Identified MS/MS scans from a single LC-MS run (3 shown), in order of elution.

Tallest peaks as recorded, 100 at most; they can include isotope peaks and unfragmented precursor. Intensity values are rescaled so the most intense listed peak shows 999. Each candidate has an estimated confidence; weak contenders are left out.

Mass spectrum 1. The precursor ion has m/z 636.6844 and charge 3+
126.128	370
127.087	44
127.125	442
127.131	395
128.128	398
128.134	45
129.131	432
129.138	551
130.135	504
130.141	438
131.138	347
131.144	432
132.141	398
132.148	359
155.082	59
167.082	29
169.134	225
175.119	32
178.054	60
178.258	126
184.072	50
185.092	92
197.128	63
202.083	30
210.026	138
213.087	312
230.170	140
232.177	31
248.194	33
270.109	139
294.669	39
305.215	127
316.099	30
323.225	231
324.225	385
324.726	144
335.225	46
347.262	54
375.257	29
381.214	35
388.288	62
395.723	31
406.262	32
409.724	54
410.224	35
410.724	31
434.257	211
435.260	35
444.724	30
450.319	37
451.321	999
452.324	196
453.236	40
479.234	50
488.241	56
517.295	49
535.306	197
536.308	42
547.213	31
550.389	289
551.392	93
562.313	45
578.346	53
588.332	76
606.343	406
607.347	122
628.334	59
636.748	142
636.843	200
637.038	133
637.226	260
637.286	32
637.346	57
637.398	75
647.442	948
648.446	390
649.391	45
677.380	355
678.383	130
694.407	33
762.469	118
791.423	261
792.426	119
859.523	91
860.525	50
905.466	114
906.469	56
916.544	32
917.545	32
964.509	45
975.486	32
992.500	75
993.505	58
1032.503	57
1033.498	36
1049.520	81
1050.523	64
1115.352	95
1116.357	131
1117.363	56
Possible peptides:
  (tmtpro)-ETAANNSGPDPVK(tmtpro) (prob. 99%)
Cleavages seen: 12 of 12
Source protein: MAP7 domain-containing protein 1 (Map7d1, A2AJI0)
Position in protein: 740-752
Measured neutral mass: 1907.031 Da
Interpreted peaks: 451.321 (y1+), 550.389 (y2+), 647.442 (y3+), 324.225 (y3++), 762.469 (y4+), 859.523 (y5+), 916.544 (y6+), 434.257 (b1+), 535.306 (b2+), 606.343 (b3+), 677.380 (b4+), 791.423 (b5+), 905.466 (b6+), 992.500 (b7+), 1049.520 (b8+), 517.295 (b2-H2O+), 588.332 (b3-H2O+), 406.262 (a1+), 578.346 (a3+), 964.509 (a7+), 127.087 (internal GP-CO), 155.082 (internal GP), 169.134 (internal PV-CO), 184.072 (internal NS-H2O), 185.092 (internal PD-CO), 197.128 (internal PV), 202.083 (internal NS), 213.087 (internal PD), 270.109 (internal GPD), 305.215 (whole tag), 126.128 (tag reporter), 127.125 (tag reporter), 127.131 (tag reporter), 128.128 (tag reporter), 128.134 (tag reporter), 129.131 (tag reporter), 129.138 (tag reporter), 130.135 (tag reporter), 130.141 (tag reporter), 131.138 (tag reporter), 131.144 (tag reporter), 132.141 (tag reporter), 132.148 (tag reporter), 324.726 (y3++ isotope), 435.260 (b1+ isotope), 452.324 (y1+ isotope), 536.308 (b2+ isotope), 551.392 (y2+ isotope), 607.347 (b3+ isotope), 648.446 (y3+ isotope), 678.383 (b4+ isotope), 792.426 (b5+ isotope), 860.525 (y5+ isotope), 906.469 (b6+ isotope), 917.545 (y6+ isotope), 993.505 (b7+ isotope), 1050.523 (b8+ isotope)

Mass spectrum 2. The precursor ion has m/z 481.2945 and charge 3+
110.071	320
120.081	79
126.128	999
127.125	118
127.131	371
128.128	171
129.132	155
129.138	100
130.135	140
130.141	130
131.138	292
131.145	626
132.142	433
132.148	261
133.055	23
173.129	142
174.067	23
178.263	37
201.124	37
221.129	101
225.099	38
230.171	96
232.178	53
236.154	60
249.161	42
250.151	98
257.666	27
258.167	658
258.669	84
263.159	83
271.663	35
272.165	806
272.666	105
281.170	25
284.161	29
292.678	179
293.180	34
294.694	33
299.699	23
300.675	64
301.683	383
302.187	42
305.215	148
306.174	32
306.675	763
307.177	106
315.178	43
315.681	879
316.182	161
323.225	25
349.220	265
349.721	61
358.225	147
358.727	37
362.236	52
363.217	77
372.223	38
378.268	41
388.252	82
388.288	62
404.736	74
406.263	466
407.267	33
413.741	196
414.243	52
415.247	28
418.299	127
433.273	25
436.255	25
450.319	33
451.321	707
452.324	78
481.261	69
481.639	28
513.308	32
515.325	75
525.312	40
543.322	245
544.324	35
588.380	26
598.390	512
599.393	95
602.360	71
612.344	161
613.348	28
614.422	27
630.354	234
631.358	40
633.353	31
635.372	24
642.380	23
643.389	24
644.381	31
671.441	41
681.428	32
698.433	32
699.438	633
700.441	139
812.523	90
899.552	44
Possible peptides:
  (tmtpro)-THSITFK(tmtpro) (prob. 99%)
Cleavages seen: 6 of 6
Source protein: Titin (Ttn, A2ASS6)
Position in protein: 13771-13777
Measured neutral mass: 1440.862 Da
Interpreted peaks: 451.321 (y1+), 598.390 (y2+), 299.699 (y2++), 699.438 (y3+), 812.523 (y4+), 899.552 (y5+), 406.263 (b1+), 543.322 (b2+), 272.165 (b2++), 630.354 (b3+), 315.681 (b3++), 372.223 (b4++), 681.428 (y3-H2O+), 525.312 (b2-H2O+), 263.159 (b2-H2O++), 612.344 (b3-H2O+), 306.675 (b3-H2O++), 363.217 (b4-H2O++), 413.741 (b5-H2O++), 378.268 (a1+), 515.325 (a2+), 602.360 (a3+), 173.129 (internal SI-CO), 201.124 (internal SI), 225.099 (internal HS), 110.071 (immonium H), 120.081 (immonium F), 305.215 (whole tag), 126.128 (tag reporter), 127.125 (tag reporter), 127.131 (tag reporter), 128.128 (tag reporter), 129.132 (tag reporter), 129.138 (tag reporter), 130.135 (tag reporter), 130.141 (tag reporter), 131.138 (tag reporter), 131.145 (tag reporter), 132.142 (tag reporter), 132.148 (tag reporter), 272.666 (b2++ isotope), 307.177 (b3-H2O++ isotope), 316.182 (b3++ isotope), 407.267 (b1+ isotope), 414.243 (b5-H2O++ isotope), 452.324 (y1+ isotope), 544.324 (b2+ isotope), 599.393 (y2+ isotope), 613.348 (b3-H2O+ isotope), 631.358 (b3+ isotope), 700.441 (y3+ isotope)

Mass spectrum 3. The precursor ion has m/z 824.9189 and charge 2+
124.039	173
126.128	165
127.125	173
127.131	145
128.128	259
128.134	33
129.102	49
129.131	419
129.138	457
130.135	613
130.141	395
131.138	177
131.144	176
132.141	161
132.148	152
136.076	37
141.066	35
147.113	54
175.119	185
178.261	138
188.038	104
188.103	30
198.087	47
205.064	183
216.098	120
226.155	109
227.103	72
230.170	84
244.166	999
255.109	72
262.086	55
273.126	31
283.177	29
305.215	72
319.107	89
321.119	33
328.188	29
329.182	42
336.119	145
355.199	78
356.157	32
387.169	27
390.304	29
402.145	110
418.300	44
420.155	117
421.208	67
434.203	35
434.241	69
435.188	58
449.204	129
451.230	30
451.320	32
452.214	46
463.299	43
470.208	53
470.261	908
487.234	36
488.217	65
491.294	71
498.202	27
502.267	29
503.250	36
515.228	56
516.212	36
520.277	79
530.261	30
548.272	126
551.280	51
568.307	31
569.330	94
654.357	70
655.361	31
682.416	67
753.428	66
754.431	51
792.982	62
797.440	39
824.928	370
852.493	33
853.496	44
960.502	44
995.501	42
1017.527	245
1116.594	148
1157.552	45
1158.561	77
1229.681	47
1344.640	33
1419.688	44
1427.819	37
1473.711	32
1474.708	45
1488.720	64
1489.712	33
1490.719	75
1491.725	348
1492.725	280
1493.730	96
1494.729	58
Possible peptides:
  (tmtpro)-WYVVQTDYDR (prob. 90%)
Cleavages seen: 5 of 9
Source protein: Acid ceramidase (Asah1, Q3U8A7)
Position in protein: 313-322
Measured neutral mass: 1647.823 Da
Interpreted peaks: 175.119 (y1+), 491.294 (b1+), 654.357 (b2+), 753.428 (b3+), 852.493 (b4+), 1474.708 (b9+), 463.299 (a1+), 136.076 (immonium Y), 305.215 (whole tag), 126.128 (tag reporter), 127.125 (tag reporter), 127.131 (tag reporter), 128.128 (tag reporter), 128.134 (tag reporter), 129.131 (tag reporter), 129.138 (tag reporter), 130.135 (tag reporter), 130.141 (tag reporter), 131.138 (tag reporter), 131.144 (tag reporter), 132.141 (tag reporter), 132.148 (tag reporter), 655.361 (b2+ isotope), 754.431 (b3+ isotope)

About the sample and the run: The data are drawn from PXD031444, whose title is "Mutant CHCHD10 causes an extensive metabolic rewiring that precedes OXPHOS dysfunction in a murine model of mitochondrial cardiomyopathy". The specimen is from Mus musculus. Conditions of this sample: material: heart. The digest was prepared with trypsin. The measurements used Orbitrap Fusion Lumos as the mass spectrometer and HCD for fragmentation.